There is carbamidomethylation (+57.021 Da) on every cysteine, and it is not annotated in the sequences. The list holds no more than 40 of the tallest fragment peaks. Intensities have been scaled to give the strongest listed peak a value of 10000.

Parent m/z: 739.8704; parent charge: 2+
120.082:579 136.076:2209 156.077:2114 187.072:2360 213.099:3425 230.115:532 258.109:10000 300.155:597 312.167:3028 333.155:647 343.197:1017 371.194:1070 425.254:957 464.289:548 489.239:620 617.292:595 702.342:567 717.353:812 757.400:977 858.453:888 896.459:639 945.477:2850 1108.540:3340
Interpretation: ADALYSTANFLVGH (confidence 99%)
Monoisotopic mass: 1477.7201 Da; Protein's organism: Brucella abortus; Measured neutral mass: 1477.726 Da; Termini: one end was not made by the enzyme; Stretches of unproven order: A1-D2, A8-F10
Matched peaks: 258.109 is b3, 213.099 is y2, 1108.540 is y10, 312.167 is y3, 945.477 is y9, 187.072 is b2, 136.076 is immonium Y, 156.077 is y1, 371.194 is b4, 343.197 is a4, 757.400 is y7, 425.254 is y4, 858.453 is y8, 333.155 is internal ANF, 300.155 is internal DAL, 120.082 is immonium F, 230.115 is a3

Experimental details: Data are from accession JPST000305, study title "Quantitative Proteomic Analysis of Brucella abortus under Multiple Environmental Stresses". The sample was prepared from Brucella abortus. Sample conditions: strain: 104-M; material: cells. The proteins underwent trypsin digestion. Acquisition instrument: Q Exactive.